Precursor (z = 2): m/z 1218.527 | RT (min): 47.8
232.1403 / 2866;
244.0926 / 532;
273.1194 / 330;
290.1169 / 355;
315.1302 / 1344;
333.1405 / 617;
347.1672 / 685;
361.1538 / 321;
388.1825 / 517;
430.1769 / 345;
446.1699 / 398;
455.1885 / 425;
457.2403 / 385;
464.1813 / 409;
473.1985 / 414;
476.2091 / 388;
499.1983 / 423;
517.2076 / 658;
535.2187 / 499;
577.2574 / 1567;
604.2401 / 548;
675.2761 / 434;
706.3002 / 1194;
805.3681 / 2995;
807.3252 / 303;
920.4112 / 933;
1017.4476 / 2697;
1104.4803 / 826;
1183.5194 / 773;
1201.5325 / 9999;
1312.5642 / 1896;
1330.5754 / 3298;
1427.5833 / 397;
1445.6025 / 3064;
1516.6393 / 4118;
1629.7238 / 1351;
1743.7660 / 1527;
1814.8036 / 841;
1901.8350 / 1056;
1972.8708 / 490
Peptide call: SSSAMASANLADEPSPDVETEDGR 99%
Mods: none; Chemical formula: C96H154N28O44S; Bond coverage: 18 of 23; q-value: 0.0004; Protein match: Caskin-1 (Caskin1, Q8VHK2); Protein positions: 954-977; Organism: Rattus norvegicus; Neutral mass: 2435.039 Da; Order not fixed by the main ion series: S1-A4, P16-D17, G23-R24
Labelled peaks: y2 at 232.14, b3-H2O at 244.09, int. SAN at 273.12, int. SAM at 290.12, b4-H2O at 315.13, b4 at 333.14, y3 at 347.17, int. SAMA at 361.15, b5-H2O at 446.17, b5 at 464.18, y4 at 476.21, b6-H2O at 517.21, b6 at 535.22, y5 at 577.26, b7-H2O at 604.24, b8-H2O at 675.28, y6 at 706.30, y7 at 805.37, b9 at 807.33, b10 at 920.41, y9 at 1017.45, y10 at 1104.48, y11-H2O at 1183.52, y11 at 1201.53, y12-H2O at 1312.56, y12 at 1330.58, y13-H2O at 1427.58, y13 at 1445.60, y15 at 1629.72, y16 at 1743.77, y17 at 1814.80, y18 at 1901.84, y19 at 1972.87

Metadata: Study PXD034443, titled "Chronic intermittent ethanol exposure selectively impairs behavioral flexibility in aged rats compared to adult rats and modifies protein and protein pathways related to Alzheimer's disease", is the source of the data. Organism: Rattus norvegicus. Protease for the digest: trypsin. These spectra were measured on Q Exactive HF.